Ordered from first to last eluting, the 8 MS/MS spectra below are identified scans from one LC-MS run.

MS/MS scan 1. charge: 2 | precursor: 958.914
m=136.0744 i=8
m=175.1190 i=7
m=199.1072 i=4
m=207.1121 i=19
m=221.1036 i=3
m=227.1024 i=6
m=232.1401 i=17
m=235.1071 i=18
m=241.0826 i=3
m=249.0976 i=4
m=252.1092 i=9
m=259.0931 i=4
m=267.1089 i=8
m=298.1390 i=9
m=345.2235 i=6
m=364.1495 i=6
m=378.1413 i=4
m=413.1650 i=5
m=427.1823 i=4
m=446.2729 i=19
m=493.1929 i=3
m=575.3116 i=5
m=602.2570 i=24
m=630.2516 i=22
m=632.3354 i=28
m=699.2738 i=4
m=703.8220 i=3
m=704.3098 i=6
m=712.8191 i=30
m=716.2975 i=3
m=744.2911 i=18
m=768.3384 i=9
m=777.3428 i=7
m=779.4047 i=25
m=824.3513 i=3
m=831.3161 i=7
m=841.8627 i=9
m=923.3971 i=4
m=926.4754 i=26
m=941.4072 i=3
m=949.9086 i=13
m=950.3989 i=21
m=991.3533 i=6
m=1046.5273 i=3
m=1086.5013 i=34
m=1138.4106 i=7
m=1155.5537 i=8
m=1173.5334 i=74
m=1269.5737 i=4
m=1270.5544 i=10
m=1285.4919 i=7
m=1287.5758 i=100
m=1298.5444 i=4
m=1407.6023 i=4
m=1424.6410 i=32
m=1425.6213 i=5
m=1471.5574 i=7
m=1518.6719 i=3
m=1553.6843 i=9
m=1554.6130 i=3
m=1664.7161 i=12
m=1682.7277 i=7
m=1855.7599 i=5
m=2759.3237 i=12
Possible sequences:
- AYEEHNSC(cam)FFGETIGR, 0.99
Bond coverage: 15 of 15; Measured neutral mass: 1915.813 Da; Stretches of unproven order: none
Matched peaks:
y1	175.12
y2	232.14
y3	345.22
y4	446.27
y5	575.31
y6	632.34
y7	779.40
y8	926.48
y9	1086.50
y10	1173.53
y11	1287.58
y12	1424.64
y12^2	712.82
y13	1553.68
y13^2	777.34
y14	1682.73
y14^2	841.86
y15^2	923.40
b2	235.11
b3	364.15
b4	493.19
b5	630.25
b6	744.29
b8	991.35
b10	1285.49
b12	1471.56
y11-H2O	1269.57
y11-NH3	1270.55
y12-NH3	1407.60
y12-H2O^2	703.82
y12-NH3^2	704.31
y13-H2O^2	768.34
y14-H2O	1664.72
a2	207.11
a5	602.26
a6	716.30
parent-H2O^2	949.91
parent-NH3^2	950.40
internal EE-H2O	241.08
internal EH-H2O	249.10
internal HN	252.11
internal EE	259.09
internal EH	267.11
immonium Y	136.07

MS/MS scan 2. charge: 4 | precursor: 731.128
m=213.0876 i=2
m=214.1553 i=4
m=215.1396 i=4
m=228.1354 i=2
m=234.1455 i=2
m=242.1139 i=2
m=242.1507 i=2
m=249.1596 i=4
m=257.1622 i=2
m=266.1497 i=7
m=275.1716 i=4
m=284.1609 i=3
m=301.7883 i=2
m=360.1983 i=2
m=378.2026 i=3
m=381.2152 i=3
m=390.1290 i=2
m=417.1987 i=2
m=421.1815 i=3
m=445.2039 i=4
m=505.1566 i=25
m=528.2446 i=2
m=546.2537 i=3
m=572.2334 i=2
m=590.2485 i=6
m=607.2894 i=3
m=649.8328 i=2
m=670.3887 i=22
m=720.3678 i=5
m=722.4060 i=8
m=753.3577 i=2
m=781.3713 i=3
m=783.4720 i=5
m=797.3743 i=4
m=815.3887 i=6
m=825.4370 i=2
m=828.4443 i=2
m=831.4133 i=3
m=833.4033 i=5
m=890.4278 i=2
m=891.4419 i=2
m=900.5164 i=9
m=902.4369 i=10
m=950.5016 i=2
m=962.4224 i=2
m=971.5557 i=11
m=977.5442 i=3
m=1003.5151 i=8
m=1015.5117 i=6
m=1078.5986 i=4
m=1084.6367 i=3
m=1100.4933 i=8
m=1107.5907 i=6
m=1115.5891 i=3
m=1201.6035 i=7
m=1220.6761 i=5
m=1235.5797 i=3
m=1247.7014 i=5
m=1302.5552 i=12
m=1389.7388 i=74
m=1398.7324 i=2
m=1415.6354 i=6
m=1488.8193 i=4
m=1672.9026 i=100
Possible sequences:
- STANATSTVESSLPSVPDVTGHLPQAVQK, 0.90
Bond coverage: 11 of 28; Measured neutral mass: 2920.483 Da; Stretches of unproven order: S1-A5, S7-V9, E10-L13, P14-S15, P17-V19, G21-H22, P24-V27, Q28-K29
Matched peaks:
y2	275.17
y6	670.39
y7	783.47
y9	977.54
y10	1078.60
y13	1389.74
y14	1488.82
y16	1672.90
b5	445.20
b6	546.25
b9	833.40
y2-H2O	257.16
y16-NH3^2	828.44
b3-H2O	242.11
b6-H2O	528.24
b9-H2O	815.39
internal PD	213.09
internal VQ	228.14
internal PSV-H2O	266.15
internal PSV	284.16
internal PSVP	381.22
internal STVE	417.20

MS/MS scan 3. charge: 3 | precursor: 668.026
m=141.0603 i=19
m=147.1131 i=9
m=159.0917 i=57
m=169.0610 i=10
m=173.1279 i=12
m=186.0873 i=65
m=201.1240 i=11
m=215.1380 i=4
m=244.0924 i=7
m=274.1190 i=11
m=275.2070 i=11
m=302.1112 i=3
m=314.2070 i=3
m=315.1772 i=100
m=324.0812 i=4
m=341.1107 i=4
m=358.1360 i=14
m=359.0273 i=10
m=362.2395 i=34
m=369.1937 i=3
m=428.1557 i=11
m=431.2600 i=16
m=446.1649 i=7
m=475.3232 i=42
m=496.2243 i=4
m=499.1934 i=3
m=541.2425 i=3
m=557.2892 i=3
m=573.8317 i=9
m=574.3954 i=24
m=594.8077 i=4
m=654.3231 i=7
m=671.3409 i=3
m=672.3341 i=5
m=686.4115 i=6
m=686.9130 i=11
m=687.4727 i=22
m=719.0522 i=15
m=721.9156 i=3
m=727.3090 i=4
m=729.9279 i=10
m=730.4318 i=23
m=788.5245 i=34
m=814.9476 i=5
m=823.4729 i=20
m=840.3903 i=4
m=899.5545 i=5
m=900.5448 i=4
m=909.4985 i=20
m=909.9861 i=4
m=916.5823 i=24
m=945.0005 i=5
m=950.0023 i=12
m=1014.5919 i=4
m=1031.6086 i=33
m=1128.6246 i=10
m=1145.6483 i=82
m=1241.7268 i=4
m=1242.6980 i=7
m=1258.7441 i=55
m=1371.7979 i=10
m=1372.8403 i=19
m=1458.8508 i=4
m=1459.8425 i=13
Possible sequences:
- NAGDWSLLNDQTLVLSKK, 0.99
Bond coverage: 15 of 17; Measured neutral mass: 2001.056 Da; Stretches of unproven order: N1-A2, G3-D4
Matched peaks:
y1	147.11
y2	275.21
y3	362.24
y4	475.32
y5	574.40
y6	687.47
y7	788.52
y8	916.58
y9	1031.61
y10	1145.65
y11	1258.74
y12^2	686.41
y13	1458.85
y13^2	729.93
b2	186.09
b4	358.14
y8-NH3	899.55
y9-NH3	1014.59
y10-NH3	1128.62
b2-NH3	169.06
b4-NH3	341.11
b7-NH3	727.31
b8-NH3	840.39
internal SL-CO	173.13
internal SL	201.12
internal TL	215.14
internal DQ	244.09
internal WS	274.12
internal DW	302.11
internal SLL	314.21
internal GDWS	446.16
immonium W	159.09

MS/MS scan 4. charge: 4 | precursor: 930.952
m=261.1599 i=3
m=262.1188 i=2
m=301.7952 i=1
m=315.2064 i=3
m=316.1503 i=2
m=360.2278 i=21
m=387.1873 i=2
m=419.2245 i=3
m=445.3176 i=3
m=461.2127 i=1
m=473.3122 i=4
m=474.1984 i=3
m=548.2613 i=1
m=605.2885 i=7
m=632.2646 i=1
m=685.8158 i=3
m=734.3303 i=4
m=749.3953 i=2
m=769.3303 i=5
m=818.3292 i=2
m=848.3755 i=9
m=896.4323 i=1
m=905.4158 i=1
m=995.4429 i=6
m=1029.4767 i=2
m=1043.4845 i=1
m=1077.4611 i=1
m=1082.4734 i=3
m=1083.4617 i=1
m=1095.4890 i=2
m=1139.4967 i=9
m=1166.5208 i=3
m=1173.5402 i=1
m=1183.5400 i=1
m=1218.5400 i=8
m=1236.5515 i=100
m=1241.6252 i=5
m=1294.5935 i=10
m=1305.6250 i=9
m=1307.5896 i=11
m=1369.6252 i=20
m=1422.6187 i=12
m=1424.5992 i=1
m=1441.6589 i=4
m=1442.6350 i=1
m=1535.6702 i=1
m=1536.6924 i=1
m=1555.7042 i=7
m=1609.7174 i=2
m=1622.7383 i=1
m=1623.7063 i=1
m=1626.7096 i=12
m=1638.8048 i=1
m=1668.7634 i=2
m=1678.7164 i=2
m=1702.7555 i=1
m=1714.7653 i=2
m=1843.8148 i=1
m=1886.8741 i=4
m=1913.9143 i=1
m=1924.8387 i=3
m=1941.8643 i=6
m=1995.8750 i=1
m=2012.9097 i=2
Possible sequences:
- VIFLPATNHTM(ox)PTQAQFNASLDAPGSFNEGEGSGAK, 0.90
Bond coverage: 15 of 35; Measured neutral mass: 3719.779 Da; Stretches of unproven order: V1-F3, P5-M11, P12-A19, S20-L21, G32-K36
Matched peaks:
y5	419.22
y6	548.26
y7	605.29
y8	734.33
y9	848.38
y10	995.44
y11	1082.47
y12	1139.50
y13	1236.55
y14	1307.59
y15	1422.62
y17	1622.74
b3	360.23
b4	473.31
b11	1241.63
y13-H2O	1218.54
y24-NH3^2	1183.54
a4	445.32
internal IF	261.16
internal FN	262.12
internal SLD	316.15
internal ASLD	387.19
internal AQFN	461.21
internal M(ox)PTQ	474.20
internal PGSFNE	632.26
Probably mixed in: GTFGEPNDFM(ox)GM(ox)ISAVR/2 at m/z 930.91, with y7 749.40, b8 818.33, y8 896.43, y12 1369.63, y15 1702.76

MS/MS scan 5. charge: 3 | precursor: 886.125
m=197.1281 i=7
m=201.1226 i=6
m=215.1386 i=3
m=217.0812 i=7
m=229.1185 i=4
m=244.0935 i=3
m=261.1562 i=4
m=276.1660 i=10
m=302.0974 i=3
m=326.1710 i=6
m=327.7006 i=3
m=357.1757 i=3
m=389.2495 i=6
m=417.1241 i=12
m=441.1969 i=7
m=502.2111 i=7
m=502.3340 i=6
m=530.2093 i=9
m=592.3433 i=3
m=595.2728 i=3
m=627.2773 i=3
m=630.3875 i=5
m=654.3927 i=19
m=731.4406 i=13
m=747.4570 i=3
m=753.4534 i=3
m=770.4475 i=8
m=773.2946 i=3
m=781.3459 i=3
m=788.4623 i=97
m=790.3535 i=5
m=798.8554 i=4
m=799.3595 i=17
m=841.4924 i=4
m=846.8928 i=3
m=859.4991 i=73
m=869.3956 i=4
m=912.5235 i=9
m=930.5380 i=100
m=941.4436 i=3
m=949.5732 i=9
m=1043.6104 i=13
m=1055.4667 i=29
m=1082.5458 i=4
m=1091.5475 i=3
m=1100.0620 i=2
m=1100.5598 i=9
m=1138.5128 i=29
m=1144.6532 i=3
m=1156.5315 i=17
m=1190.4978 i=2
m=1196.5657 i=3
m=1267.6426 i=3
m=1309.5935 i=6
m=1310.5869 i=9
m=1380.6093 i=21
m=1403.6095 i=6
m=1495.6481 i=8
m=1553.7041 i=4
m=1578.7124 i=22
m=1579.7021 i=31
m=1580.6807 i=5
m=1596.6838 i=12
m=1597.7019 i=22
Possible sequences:
- QLTDPGSIRDENADTIAAGTQLLTR, 0.90
Bond coverage: 11 of 24; Measured neutral mass: 2655.353 Da; Stretches of unproven order: Q1-D4, P5-D14, T24-R25
Matched peaks:
y2	276.17
y3	389.25
y4	502.33
y5	630.39
y6	731.44
y7	788.46
y8	859.50
y9	930.54
y10	1043.61
y11	1144.65
y21^2	1100.06
y7-H2O	770.45
y8-H2O	841.49
y9-H2O	912.52
y21-NH3^2	1091.55
b3-NH3	326.17
b4-NH3	441.20
b6-NH3	595.27
b12-NH3	1309.59
b14-NH3	1495.65
b15-NH3^2	798.86
internal LT-H2O	197.13
internal SI	201.12
internal LT	215.14
internal TD	217.08
internal EN	244.09
b12-NH3 isotope	1310.59

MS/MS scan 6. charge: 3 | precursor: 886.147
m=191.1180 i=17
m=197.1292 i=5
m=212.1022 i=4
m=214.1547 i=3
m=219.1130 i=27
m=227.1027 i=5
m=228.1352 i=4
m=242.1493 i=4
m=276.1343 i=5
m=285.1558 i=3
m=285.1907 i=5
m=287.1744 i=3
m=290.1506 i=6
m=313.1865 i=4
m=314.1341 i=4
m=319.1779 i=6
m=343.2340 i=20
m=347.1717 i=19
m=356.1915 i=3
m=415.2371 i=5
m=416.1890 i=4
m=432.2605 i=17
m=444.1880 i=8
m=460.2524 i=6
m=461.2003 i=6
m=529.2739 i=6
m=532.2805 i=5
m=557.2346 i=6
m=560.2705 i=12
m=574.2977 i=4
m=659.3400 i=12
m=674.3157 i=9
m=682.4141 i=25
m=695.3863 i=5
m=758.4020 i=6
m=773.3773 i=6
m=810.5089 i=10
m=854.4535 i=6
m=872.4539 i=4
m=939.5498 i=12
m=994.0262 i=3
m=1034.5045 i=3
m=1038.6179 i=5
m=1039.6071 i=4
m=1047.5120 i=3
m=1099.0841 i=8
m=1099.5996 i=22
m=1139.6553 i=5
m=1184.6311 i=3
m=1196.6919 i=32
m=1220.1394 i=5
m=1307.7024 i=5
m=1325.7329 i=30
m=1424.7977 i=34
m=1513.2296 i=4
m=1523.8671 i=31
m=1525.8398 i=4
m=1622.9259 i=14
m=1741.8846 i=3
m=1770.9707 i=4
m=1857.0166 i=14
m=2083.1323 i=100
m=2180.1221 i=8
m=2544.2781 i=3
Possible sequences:
- FAAGINPESFVVVEGTVEKPLEPVK, 0.99
Bond coverage: 15 of 24; Measured neutral mass: 2655.419 Da; Stretches of unproven order: F1-A2, P7-F10, G15-T16, P20-E22, P23-K25
Matched peaks:
y3	343.23
y6	682.41
y7	810.51
y8	939.55
y9	1038.62
y11	1196.69
y12	1325.73
y13	1424.80
y14	1523.87
y15	1622.93
y19	2083.13
y20^2	1099.08
b2	219.11
b3	290.15
b4	347.17
b5	460.25
b6	574.30
a2	191.12
a4	319.18
a5	432.26
internal PV	197.13
internal NP	212.10
internal PE	227.10
internal IN	228.14
internal AGI	242.15
internal GIN	285.16
internal AAGI	313.19
internal PES	314.13
internal AGIN	356.19
internal PESF	461.20
internal PESFV	560.27
internal PESFVV	659.34

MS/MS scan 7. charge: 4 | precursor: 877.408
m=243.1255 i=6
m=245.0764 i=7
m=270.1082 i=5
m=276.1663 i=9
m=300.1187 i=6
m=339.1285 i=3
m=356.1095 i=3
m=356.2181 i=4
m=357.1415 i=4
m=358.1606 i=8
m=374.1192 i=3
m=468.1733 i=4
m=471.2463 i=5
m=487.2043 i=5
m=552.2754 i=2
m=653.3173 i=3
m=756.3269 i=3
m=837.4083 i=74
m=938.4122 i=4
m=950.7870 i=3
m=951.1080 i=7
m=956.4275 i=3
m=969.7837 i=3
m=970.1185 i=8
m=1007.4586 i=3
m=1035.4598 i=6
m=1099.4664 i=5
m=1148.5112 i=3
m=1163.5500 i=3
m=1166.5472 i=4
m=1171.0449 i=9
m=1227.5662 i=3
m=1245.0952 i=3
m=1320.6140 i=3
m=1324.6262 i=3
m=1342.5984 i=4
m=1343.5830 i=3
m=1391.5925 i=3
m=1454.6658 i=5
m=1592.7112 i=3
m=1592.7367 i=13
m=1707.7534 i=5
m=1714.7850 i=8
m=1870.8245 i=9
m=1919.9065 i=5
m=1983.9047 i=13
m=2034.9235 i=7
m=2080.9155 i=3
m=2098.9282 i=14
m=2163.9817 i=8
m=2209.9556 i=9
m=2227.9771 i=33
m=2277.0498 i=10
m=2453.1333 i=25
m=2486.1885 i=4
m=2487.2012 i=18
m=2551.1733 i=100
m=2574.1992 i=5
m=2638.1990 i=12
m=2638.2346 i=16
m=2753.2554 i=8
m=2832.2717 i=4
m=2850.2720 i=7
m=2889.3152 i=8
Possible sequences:
- ILEDEGPDSPLLEDLYDHIDKM(ox)DPSTFETR, 0.99
Bond coverage: 21 of 29; Measured neutral mass: 3505.603 Da; Stretches of unproven order: I1-E3, P10-L11, H18-I19, M22-D23, P24-S25, F27-E28, T29-R30
Matched peaks:
y2	276.17
y4	552.28
y5	653.32
y7	837.41
y9	1099.47
y10	1227.57
y11	1342.60
y13	1592.74
y14	1707.75
y15	1870.82
y16	1983.90
y17	2098.93
y18	2227.98
y19^2	1171.04
y21	2551.17
y22	2638.23
y23	2753.26
y24	2850.27
y24^3	950.79
y25^3	969.78
b3	356.22
b4	471.25
b9	956.43
b11	1166.55
y16-CH4SO	1919.91
y17-H2O	2080.92
y18-CH4SO	2163.98
y18-H2O	2209.96
y19-CH4SO	2277.05
y21-CH4SO	2487.20
y24-H2O	2832.27
y25-H2O	2889.32
b9-H2O	938.41
b10-H2O	1035.46
internal ED	245.08
internal GPD	270.11
internal PDS	300.12
internal EDE-H2O	356.11
internal GPDS	357.14
internal LED	358.16
internal EDE	374.12
internal LEDE	487.20
y25^3 isotope	970.12

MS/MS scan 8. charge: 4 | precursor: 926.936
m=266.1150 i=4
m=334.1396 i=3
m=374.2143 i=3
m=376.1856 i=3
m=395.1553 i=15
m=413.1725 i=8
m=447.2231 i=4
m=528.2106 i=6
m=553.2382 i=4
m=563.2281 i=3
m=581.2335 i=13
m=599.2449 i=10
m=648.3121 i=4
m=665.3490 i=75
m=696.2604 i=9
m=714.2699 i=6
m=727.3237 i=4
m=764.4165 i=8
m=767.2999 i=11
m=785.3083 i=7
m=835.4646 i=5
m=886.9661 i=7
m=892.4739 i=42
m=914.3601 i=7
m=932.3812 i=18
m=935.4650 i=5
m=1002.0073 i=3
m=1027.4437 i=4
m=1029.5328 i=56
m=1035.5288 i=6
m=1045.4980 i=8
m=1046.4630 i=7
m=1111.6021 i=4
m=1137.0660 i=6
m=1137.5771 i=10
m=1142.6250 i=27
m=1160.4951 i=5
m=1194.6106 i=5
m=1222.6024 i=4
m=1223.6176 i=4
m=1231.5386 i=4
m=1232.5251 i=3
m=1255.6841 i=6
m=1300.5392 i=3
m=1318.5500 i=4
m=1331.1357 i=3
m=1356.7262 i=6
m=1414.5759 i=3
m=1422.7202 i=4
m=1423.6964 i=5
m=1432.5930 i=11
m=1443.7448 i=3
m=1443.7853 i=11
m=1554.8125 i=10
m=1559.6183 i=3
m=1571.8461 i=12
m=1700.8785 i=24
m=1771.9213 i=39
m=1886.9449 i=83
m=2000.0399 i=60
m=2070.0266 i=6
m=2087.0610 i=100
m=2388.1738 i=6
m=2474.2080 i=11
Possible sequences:
- EGPEWDAFLDASNWSLDAEQSTIIHGAVPGHAQR, 0.99
Bond coverage: 25 of 33; Measured neutral mass: 3703.715 Da; Stretches of unproven order: E1-E4, L9-D10, P29-H31, A32-R34
Matched peaks:
y3	374.21
y6	665.35
y7	764.42
y8	835.46
y9	892.47
y10	1029.53
y11	1142.63
y12	1255.68
y13	1356.73
y14	1443.79
y15	1571.85
y16	1700.88
y17	1771.92
y18	1886.94
y19	2000.04
y20	2087.06
y21^2	1137.07
y23	2474.21
b4	413.17
b5	599.24
b6	714.27
b7	785.31
b8	932.38
b10	1160.50
b11	1231.54
b12	1318.55
b13	1432.59
y6-NH3	648.31
y15-NH3	1554.81
y18-NH3^2	935.47
y20-NH3	2070.03
y20-NH3^2	1035.53
b3-H2O	266.12
b4-H2O	395.16
b5-H2O	581.23
b6-H2O	696.26
b7-H2O	767.30
b8-H2O	914.36
b9-H2O	1027.44
b12-H2O	1300.54
b13-H2O	1414.58
internal DAF	334.14
internal FLD	376.19
internal DAFL	447.22
internal PEWD	528.21
y21^2 isotope	1137.58

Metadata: Sample from Sordaria macrospora. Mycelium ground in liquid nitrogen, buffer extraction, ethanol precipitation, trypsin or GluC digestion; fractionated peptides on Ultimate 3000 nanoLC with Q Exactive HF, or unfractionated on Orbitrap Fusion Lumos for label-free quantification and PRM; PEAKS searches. The sample: strain: R19027 (wild type); genotype: wild type; genome: PRJNA391581; material: mycelium; time: 7 days; medium: BMM liquid medium; method: trypsin digestion, pH 8. Proteolysis was carried out with trypsin.